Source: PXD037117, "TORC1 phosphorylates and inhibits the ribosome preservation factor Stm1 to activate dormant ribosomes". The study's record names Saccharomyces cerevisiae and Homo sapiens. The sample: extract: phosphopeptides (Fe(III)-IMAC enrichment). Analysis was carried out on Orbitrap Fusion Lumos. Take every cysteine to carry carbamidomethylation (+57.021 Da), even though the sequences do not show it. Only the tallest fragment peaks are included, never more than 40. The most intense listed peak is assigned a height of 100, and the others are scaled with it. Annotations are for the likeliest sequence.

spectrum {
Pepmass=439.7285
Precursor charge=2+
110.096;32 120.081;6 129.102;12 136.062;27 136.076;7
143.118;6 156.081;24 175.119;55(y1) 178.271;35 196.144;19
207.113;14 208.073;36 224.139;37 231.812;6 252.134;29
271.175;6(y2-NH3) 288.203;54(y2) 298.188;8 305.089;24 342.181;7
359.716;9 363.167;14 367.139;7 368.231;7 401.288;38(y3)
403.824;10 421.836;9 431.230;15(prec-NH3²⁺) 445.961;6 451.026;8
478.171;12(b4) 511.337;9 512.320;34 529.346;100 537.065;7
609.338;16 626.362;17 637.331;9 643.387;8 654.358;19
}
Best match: PT[Phospho]QALIR
How sure: low
Next best: PT[Phospho]AQLIR (low)